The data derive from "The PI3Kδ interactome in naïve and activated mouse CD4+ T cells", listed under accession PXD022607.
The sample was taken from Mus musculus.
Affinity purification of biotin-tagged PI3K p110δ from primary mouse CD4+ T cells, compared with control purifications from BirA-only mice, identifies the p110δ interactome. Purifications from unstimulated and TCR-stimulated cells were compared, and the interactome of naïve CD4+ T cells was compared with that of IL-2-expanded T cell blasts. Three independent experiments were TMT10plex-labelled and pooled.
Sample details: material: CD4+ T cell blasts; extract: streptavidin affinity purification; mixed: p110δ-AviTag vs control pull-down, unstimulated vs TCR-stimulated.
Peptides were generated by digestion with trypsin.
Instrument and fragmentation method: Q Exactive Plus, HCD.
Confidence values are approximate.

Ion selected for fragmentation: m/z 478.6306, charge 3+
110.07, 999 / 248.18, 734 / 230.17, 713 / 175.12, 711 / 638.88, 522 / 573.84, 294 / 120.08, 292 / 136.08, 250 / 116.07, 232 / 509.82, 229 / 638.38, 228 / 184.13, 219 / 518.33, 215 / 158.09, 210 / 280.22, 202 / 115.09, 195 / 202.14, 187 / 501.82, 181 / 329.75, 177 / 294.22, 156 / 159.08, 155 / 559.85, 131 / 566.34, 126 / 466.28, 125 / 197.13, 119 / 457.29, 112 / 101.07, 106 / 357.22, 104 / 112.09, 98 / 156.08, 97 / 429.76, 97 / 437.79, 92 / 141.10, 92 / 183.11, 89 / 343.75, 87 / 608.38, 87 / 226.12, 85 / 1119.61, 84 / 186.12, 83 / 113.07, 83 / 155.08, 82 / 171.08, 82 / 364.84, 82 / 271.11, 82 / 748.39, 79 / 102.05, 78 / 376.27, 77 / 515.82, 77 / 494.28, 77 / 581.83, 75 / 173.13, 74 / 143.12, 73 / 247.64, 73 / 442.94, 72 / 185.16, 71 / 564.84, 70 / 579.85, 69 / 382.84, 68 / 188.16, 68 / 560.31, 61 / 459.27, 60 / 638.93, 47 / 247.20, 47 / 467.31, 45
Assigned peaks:
175.12 → y1
560.31 → y5
748.39 → y7
294.22 → b1^2+
343.75 → b2^2+
437.79 → b4^2+
509.82 → b6^2+
573.84 → b7^2+
158.09 → y1-NH3
564.84 → b7-H2O^2+
101.07 → imm. Q
112.09 → imm. R-NH3
230.17 → cleaved tag
Assignment: [TMT6plex]-K[TMT6plex]VSTSGQIR
Match confidence: 0.99
Other contenders: none
Modifications: a TMT 6/10/11-plex tag on the N-terminus and a TMT 6/10/11-plex tag on K1
Calculated monoisotopic mass: 1432.8768 Da
Matched intensity: 27%
Bond coverage: 6 of 8
Species: Mus musculus
Neutral mass: 1432.870 Da